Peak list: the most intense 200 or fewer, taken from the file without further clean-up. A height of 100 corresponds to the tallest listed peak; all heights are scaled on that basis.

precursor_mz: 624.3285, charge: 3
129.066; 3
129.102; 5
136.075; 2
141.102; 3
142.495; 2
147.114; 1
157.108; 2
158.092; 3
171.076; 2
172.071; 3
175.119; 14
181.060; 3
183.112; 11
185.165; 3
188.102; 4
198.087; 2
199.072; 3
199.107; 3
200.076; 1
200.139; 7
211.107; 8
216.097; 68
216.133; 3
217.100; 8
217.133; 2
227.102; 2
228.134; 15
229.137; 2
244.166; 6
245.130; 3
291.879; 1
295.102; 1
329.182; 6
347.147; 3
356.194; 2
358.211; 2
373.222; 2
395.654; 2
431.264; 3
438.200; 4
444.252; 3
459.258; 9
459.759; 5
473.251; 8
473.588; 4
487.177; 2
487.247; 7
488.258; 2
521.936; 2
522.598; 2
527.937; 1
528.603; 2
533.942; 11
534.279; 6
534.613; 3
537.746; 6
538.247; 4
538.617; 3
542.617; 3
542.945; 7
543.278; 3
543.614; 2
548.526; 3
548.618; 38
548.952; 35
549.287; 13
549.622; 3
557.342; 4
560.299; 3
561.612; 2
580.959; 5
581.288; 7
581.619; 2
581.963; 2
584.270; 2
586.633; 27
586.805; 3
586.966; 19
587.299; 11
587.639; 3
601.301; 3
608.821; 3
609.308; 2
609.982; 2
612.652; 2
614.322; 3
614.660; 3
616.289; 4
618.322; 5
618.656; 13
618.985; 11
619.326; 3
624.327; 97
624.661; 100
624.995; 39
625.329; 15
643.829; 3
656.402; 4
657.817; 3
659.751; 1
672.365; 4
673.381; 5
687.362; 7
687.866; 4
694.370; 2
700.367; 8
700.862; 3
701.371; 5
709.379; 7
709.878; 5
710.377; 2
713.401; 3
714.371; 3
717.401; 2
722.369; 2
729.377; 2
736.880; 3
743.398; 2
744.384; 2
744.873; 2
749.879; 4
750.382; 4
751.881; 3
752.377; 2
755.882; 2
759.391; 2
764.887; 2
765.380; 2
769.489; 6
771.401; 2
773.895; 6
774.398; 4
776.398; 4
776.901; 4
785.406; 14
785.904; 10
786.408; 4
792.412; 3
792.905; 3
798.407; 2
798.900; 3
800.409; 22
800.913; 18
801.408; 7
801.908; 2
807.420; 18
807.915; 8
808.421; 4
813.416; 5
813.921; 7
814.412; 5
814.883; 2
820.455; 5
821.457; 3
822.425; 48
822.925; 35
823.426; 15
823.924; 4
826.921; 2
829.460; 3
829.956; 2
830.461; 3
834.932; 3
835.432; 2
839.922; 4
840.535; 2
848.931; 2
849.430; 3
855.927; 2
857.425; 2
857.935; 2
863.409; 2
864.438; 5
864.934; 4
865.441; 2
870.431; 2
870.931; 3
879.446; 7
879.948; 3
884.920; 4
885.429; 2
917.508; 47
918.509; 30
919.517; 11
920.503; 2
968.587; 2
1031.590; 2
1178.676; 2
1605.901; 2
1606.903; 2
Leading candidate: INPESPNIQAIVIAPTR plus a calcium ion in place of two protons (+37.947 Da), site not determined (0.90)
Source protein: DEAD-box ATP-dependent RNA helicase CshA (cshA, A0ABM5M4I0)
Neutral mass: 1869.964 Da
Marked peaks: 175.119 is y1, 373.222 is y3, 444.252 is y4, 557.342 is y5, 656.402 is y6, 769.489 is y7, 840.535 is y8, 968.587 is y9, 773.895 is y14²⁺, 822.425 is y15²⁺, 548.618 is y15³⁺, 879.446 is y16²⁺, 586.633 is y16³⁺, 228.134 is b2, 157.108 is y1-H2O, 158.092 is y1-NH3, 356.194 is y3-NH3, 1178.676 is y11-NH3, 764.887 is y14-H2O²⁺, 765.380 is y14-NH3²⁺, 813.416 is y15-H2O²⁺, 813.921 is y15-NH3²⁺, 870.431 is y16-H2O²⁺, 870.931 is y16-NH3²⁺, 211.107 is b2-NH3, 200.139 is a2, 618.322 is precursor-H2O³⁺, 618.656 is precursor-NH3³⁺, 624.327 is precursor³⁺, 229.137 is b2 13C, 548.952 is y15³⁺ 13C, 549.287 is y15³⁺ 13C2, 549.622 is y15³⁺ 13C3, 586.966 is y16³⁺ 13C, 587.299 is y16³⁺ 13C2, 587.639 is y16³⁺ 13C3, 618.985 is precursor-NH3³⁺ 13C, 624.661 is precursor³⁺ 13C, 624.995 is precursor³⁺ 13C2, 625.329 is precursor³⁺ 13C3, 774.398 is y14²⁺ 13C, 822.925 is y15²⁺ 13C, 823.426 is y15²⁺ 13C2, 823.924 is y15²⁺ 13C3, 879.948 is y16²⁺ 13C

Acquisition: Sample source (organism): Bacillus atrophaeus ATCC 9372. Conditions of this sample: strain: ATCC 9372; material: spores; extract: SDS-PAGE single band, trypsin digest. The proteins had been digested by trypsin. Measurements were performed with Q Exactive HF as the instrument.